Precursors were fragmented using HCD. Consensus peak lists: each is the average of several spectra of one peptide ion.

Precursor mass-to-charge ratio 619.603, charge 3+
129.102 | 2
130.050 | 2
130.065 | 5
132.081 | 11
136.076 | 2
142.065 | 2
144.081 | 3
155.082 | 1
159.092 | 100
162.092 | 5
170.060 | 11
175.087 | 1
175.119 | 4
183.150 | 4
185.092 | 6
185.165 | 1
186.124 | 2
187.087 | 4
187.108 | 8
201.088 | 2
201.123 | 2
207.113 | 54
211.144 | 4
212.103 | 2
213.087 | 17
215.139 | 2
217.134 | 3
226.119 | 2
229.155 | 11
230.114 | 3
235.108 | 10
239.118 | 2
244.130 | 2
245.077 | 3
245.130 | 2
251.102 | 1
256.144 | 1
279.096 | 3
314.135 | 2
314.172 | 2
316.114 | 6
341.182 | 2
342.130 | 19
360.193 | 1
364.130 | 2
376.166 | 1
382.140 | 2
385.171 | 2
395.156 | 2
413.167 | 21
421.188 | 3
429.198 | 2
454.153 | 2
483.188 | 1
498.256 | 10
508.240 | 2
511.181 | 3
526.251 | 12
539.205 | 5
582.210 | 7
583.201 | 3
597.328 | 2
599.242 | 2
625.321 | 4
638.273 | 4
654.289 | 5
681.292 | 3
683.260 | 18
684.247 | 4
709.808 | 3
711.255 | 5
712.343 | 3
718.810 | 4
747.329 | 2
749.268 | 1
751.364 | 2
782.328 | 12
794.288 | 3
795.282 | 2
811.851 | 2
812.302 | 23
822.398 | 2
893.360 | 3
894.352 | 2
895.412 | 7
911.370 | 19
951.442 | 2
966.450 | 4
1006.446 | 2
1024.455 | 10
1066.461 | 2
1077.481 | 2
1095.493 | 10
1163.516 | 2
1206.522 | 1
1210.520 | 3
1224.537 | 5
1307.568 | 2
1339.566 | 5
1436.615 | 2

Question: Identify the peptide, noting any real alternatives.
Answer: SFWPDEALVTQC(+305.07)R
Match confidence: secure

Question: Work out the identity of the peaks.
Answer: 159.092 [W immonium]; 175.119 [y1]; 185.092 [PD-CO internal]; 201.088 [EA internal]; 201.123 [VT internal]; 207.113 [a2]; 212.103 [TQ-H2O internal]; 213.087 [PD internal]; 230.114 [TQ internal]; 235.108 [b2]; 245.077 [DE internal]; 314.172 [EAL internal]; 316.114 [DEA internal]; 342.130 [PDE internal]; 413.167 [PDEA internal]; 421.188 [b3]; 429.198 [DEAL internal]; 526.251 [PDEAL internal]; 583.201 [y2]; 625.321 [PDEALV internal]; 709.808 [y10-H2O++]; 711.255 [y3]; 718.810 [y10++]; 794.288 [y4-H2O]; 795.282 [y4-NH3]; 811.851 [y11++]; 812.302 [y4]; 893.360 [y5-H2O]; 894.352 [y5-NH3]; 911.370 [y5]; 1006.446 [y6-H2O]; 1024.455 [y6]; 1077.481 [y7-H2O]; 1095.493 [y7]; 1206.522 [y8-H2O]; 1224.537 [y8]; 1339.566 [y9]; 1436.615 [y10]

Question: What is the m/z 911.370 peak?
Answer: m/z 911.370 = y5; the last 5 residues (VTQCR), charge 1+.